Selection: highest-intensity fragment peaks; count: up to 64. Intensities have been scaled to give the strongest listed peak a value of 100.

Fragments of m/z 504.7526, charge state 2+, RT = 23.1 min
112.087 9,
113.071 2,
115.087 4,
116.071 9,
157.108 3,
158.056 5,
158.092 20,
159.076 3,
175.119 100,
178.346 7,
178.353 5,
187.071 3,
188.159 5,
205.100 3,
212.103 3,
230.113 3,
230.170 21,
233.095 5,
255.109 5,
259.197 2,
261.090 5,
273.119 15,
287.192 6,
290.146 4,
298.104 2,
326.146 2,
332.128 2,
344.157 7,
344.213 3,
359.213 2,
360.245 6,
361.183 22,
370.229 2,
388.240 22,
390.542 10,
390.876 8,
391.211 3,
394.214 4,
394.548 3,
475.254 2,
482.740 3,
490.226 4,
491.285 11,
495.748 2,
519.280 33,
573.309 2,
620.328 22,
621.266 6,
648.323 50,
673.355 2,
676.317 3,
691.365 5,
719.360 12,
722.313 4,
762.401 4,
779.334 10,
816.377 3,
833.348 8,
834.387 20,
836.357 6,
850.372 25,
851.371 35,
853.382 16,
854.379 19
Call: [+229.1629]-GTMEADR
Confidence: near certain
Theoretical neutral mass: 1007.4909 Da
Error: -0.2 ppm
Share of listed intensity explained: 66%
Cleavages seen: 6 of 6
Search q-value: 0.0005
Order taken from the database: none
Fragment annotation: 112.087 (imm(R-NH3)); 157.108 (y1-H2O); 158.092 (y1-NH3); 159.076 (int(AD-CO)); 175.119 (y1); 187.071 (int(AD)); 205.100 (int(TM-CO)); 230.170 (cleaved tag); 233.095 (int(TM)); 259.197 (a1); 261.090 (int(ME)); 273.119 (y2-NH3); 287.192 (b1); 290.146 (y2); 332.128 (int(MEA)); 344.157 (y3-NH3); 360.245 (a2); 361.183 (y3); 370.229 (b2-H2O); 388.240 (b2); 490.226 (y4); 491.285 (a3); 495.748 (precursor-H2O++); 519.280 (b3); 620.328 (a4); 621.266 (y5); 648.323 (b4); 691.365 (a5); 719.360 (b5); 722.313 (y6); 816.377 (b6-H2O); 834.387 (b6)

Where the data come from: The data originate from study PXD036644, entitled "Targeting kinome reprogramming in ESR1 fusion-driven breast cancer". The study's record names Homo sapiens and Mus musculus. Conditions of this sample: material: patient-derived xenograft tumor; clinical group: ER-positive breast cancer; fraction: 05. Protease used: trypsin. Spectra were recorded on LTQ Orbitrap using HCD fragmentation.